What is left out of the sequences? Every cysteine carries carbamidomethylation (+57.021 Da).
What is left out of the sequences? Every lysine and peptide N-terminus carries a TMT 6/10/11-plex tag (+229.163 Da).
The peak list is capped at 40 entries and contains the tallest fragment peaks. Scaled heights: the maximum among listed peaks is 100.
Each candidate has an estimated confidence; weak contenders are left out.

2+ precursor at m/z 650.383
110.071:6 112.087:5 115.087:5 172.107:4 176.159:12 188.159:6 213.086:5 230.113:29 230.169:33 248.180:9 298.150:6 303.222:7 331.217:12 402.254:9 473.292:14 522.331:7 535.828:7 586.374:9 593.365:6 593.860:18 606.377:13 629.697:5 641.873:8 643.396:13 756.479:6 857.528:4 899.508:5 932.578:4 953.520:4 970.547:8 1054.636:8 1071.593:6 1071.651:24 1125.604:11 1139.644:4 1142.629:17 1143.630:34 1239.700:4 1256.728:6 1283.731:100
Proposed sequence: TAALGLTGRPN (confidence 0.99)
Elemental formula: C53[13C]4H99N16[15N]O17 | Calculated monoisotopic mass: 1298.7509 Da | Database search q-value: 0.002 | Organism: Nematostella vectensis | Peptide ends: one end was not made by the enzyme | Stretches of unproven order: G8-R9, P10-N11
Ion assignments:
112.087 Imm-R-NH3
213.086 y2-NH3
230.113 y2
230.169 tag ion
303.222 a1
331.217 b1
402.254 b2
473.292 b3
535.828 b9 2+
586.374 b4
641.873 prec-NH3 2+
643.396 b5
756.479 b6
857.528 b7

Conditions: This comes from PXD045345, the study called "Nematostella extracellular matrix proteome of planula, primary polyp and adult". This one is from Nematostella vectensis. Experimental condition: material: decellularized mesoglea (extracellular matrix). Digested with trypsin. Instrument of acquisition: Q Exactive.